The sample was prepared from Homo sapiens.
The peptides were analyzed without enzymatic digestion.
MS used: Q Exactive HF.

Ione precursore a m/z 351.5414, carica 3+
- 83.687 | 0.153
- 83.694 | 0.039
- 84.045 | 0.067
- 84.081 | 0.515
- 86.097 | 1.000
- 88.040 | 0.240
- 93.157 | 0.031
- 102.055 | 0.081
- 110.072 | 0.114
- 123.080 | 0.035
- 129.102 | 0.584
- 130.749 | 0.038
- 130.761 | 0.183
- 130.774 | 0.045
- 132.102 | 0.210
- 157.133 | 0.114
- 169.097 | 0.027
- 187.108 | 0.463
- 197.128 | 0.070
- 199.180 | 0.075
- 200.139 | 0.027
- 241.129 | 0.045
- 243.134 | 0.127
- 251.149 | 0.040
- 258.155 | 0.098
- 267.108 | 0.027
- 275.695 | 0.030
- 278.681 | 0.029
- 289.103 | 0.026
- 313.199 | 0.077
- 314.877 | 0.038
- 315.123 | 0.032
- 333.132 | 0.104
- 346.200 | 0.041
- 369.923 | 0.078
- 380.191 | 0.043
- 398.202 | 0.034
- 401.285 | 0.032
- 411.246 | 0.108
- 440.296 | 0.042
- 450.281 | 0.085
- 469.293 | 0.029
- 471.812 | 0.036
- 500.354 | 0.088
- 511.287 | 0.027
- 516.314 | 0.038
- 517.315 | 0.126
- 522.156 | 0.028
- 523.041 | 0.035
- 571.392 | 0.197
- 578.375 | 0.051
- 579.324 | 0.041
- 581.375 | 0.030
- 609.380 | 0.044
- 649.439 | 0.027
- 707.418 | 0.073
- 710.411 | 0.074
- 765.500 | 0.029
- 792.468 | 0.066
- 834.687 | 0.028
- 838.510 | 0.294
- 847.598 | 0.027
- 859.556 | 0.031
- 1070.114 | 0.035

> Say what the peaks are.
132.102 y1, 398.202 y3, 511.287 y4, 710.411 y6, 838.510 y7, 469.293 y8^2+, 313.199 y8^3+, 792.468 b7, 243.134 y2-18, 380.191 y3-18, 411.246 y7-17^2+, 88.040 a1, 187.108 a2, 200.139 int. KA, 251.149 int. LH, 267.108 int. HE, 450.281 int. AKLH, 84.045 Imm-E-18, 84.081 Imm-K-17, 86.097 Imm-L/I, 102.055 Imm-E, 110.072 Imm-H

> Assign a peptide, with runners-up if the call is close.
DVKAKLHEL 0.99